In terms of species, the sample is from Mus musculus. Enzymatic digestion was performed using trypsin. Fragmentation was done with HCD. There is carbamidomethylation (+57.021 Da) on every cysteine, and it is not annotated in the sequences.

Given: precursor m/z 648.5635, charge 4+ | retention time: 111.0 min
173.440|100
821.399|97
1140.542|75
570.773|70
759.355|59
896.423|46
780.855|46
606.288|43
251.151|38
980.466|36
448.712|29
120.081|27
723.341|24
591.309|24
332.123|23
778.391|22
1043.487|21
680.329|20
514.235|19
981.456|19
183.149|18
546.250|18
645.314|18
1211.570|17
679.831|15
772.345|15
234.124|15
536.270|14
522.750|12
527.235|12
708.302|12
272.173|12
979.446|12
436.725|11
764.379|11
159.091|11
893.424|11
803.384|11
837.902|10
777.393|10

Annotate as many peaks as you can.
y2 +PR at 272.17 | y4 +NC at 546.25 | y5 +V at 645.31 | y6 +N at 759.36 | y7 +H at 896.42 | y7(2+) at 448.71 | y8 +F at 1043.49 | y9 +P at 1140.54 | y9(2+) at 570.77 | y10 +A at 1211.57 | y10(2+) at 606.29 | y11(2+) +F at 679.83 | y12(2+) +S at 723.34 | y13(2+) +D at 780.86 | b2 +LH at 251.15 | b5 +PMG at 536.27 | b7 +ID at 764.38 | b8 +G at 821.40 | y13-NH3(2+) at 772.35 | b8-H2O at 803.38 | PMGID internal at 514.24 | immonium F at 120.08 | y11(2+) 13C at 680.33

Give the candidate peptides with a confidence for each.
1) LHPMGIDGPIDSFAPFHNVNCPR, 0.99

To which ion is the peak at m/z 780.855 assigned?
That peak, m/z 780.855, is y13(2+): the last 13 residues (DSFAPFHNVNCPR), charge 2+.

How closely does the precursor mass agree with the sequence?
Using the theoretical m/z of 648.5625, one obtains an error of +1.5 ppm.

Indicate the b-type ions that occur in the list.
b2, b5, b7 and b8.